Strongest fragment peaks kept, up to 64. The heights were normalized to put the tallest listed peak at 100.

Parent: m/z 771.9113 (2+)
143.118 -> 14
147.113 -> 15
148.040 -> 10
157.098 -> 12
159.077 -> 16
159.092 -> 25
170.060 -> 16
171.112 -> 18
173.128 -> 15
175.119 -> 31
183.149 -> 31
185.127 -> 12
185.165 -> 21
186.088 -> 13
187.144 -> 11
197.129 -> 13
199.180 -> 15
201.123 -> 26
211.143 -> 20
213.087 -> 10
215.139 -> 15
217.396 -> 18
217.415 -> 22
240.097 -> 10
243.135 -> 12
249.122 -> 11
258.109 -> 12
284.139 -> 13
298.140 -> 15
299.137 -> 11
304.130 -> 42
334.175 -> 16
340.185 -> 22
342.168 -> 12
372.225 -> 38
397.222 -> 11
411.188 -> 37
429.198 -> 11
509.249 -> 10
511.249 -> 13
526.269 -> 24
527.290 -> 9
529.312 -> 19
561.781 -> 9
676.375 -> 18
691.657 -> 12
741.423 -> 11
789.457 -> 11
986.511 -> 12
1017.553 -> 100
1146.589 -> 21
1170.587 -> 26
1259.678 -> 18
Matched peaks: y1+ (175.119), y5+ (529.312), y6+ (676.375), y7+ (789.457), y9+ (1017.553), y10+ (1146.589), y11+ (1259.678), b2+ (284.139), b3+ (397.222), b4+ (526.269), internal-PLE (340.185), imm. W (159.092)
Hits:
1. WPLEPMLFPVASR [99%]
Mods: none; Calculated monoisotopic mass: 1541.8065 Da; Explained intensity: 32%; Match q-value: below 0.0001; Species: Bos taurus; Order not fixed by the main ion series: W1-P2, P5-M6, P9-S12

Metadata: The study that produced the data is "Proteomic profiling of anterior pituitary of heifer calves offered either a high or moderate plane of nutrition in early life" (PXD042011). The sample was prepared from Bos taurus. The study asks how an enhanced plane of nutrition in early life affects the anterior pituitary proteome of heifer calves. Calves were fed a high or moderate plane of nutrition from 3 to 21 weeks of age. Anterior pituitary tissue was then harvested for label-free proteomics. The sample: material: anterior pituitary; time: 21 weeks of age. Proteins were cut into peptides with trypsin. Precursors were fragmented using HCD; instrument: Q Exactive HF.